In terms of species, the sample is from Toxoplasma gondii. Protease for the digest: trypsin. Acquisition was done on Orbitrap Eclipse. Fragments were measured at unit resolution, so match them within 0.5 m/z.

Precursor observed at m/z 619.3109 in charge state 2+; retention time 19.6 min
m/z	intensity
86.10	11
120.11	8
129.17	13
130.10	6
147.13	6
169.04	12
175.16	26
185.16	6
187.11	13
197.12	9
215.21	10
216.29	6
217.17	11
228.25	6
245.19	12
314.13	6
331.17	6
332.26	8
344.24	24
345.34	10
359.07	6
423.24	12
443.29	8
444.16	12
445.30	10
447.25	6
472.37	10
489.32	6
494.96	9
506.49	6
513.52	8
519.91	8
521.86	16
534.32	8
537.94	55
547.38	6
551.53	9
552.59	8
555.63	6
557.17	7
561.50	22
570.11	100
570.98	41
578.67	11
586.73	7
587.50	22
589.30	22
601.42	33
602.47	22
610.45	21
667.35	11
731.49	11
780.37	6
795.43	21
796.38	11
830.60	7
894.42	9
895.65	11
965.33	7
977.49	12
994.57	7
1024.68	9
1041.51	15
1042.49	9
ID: VPFVKEDM(+15.99)EK, probability 0.99
PTMs: oxidation on M8
Chemical formula: C55H88N12O18S
Explained intensity: 32%
Cleavages seen: 7 of 9
From protein: Peptidase M16, alpha subunit, putative (TGME49_202680, S8GED8)
Protein positions: 74-83
Taxon: Toxoplasma gondii
Precursor neutral mass: 1236.607 Da
Peak labels: 120.11 (immonium F), 129.17 (y1-H2O), 147.13 (y1), 197.12 (b2), 344.24 (b3), 423.24 (y3), 443.29 (b4), 570.11 (y9^2), 610.45 (precursor-H2O^2), 667.35 (y5), 795.43 (y6), 796.38 (y6 isotope), 894.42 (y7), 1041.51 (y8), 1042.49 (y8 isotope)